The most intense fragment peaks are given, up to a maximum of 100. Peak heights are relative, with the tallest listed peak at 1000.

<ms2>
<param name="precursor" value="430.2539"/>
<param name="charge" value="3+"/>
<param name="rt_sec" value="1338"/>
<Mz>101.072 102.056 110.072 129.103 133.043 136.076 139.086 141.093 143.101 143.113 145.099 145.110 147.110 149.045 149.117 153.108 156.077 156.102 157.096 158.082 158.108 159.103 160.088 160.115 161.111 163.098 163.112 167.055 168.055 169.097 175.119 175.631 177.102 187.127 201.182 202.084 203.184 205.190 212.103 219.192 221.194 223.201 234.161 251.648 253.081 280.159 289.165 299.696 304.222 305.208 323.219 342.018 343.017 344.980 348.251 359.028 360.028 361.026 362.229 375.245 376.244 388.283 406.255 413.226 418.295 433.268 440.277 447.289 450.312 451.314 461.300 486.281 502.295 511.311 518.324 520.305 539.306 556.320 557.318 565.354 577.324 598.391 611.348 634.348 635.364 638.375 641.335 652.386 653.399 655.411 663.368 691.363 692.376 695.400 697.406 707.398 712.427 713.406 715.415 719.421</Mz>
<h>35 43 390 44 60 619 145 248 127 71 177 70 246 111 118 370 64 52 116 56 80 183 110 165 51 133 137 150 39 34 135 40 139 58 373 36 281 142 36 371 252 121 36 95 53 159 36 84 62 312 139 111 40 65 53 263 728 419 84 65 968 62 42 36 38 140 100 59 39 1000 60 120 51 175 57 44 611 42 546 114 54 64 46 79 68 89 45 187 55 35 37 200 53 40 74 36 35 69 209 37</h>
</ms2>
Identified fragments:
451.314,y1 +K[iTRAQ8plex]
598.391,y2 +F
299.696,y2(2+)
655.411,y3 +G
712.427,y4 +G
376.244,b1 +[iTRAQ8plex]-A
433.268,b2 +G
520.305,b3 +S
577.324,b4 +G
634.348,b5 +G
691.363,b6 +G
638.375,y3-17
695.400,y4-17
502.295,b3-18
348.251,a1
663.368,a6
Peptide candidates:
  [iTRAQ8plex]-AGSGGGFK[iTRAQ8plex] (prob. 99%)
Mods: an iTRAQ 8-plex tag on the N-terminus and an iTRAQ 8-plex tag on K8; Formula: C43[13C]14H93N15[15N]2O16; Precursor mass error: +0.2 ppm; Matched intensity: 20%; Cleavages seen: 7 of 7; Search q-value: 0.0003; From protein: FACT complex subunit SSRP1 (C7M84_006151, A0A423TG17); Taxon: Penaeus vannamei; Observed mass: 1287.740 Da; Order taken from the database: none

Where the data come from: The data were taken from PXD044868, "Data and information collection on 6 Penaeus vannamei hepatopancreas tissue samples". Sample organism: Penaeus vannamei. Recorded for this sample: material: hepatopancreas; treatment: white spot syndrome virus infection; time: 12 h post infection. Digested with trypsin. Instrument used: Q Exactive HF.